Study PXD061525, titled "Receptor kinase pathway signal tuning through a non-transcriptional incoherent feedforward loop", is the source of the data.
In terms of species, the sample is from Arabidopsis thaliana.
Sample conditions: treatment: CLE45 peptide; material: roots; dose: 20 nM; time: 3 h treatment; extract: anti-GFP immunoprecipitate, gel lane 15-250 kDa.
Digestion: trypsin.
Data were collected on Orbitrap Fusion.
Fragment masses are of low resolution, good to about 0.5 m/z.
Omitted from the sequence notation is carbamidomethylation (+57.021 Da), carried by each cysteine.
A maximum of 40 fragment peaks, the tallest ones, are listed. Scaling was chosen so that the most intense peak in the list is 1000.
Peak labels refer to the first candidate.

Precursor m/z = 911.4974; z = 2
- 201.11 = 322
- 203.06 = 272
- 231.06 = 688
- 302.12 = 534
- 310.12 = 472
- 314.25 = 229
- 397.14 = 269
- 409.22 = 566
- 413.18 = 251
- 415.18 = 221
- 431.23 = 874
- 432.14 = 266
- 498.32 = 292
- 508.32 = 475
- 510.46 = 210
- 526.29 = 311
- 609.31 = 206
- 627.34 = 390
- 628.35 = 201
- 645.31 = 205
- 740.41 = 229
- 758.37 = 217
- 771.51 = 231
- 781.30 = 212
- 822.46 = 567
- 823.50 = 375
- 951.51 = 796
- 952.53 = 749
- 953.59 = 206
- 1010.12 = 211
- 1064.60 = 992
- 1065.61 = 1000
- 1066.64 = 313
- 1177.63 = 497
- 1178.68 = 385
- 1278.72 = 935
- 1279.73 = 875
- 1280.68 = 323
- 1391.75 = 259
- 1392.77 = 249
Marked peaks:
203.06: a(2)+
231.06: b(2)+
302.12: b(3)+
310.12: y(2)+
409.22: y(3)+
413.18: b(4)-H2O+
431.23: b(4)+
432.14: b(4)+ M+1
508.32: y(4)+
526.29: b(5)-H2O+
627.34: b(6)-H2O+
628.35: b(6)-H2O+ M+1
645.31: b(6)+
740.41: b(7)-H2O+
758.37: b(7)+
822.46: y(7)+
823.50: y(7)+ M+1
951.51: y(8)+
1064.60: y(9)+
1177.63: y(10)+
1178.68: y(10)+ M+1
1278.72: y(11)+
1279.73: y(11)+ M+1
1391.75: y(12)+
1392.77: y(12)+ M+1
Sequences that fit:
  TEAEITLLESNIVVYK (prob. 0.99)
PTMs: none
Calculated monoisotopic mass: 1820.9771 Da
Error: +1.7 ppm
Intensity explained: 70%
Precursor neutral mass: 1820.980 Da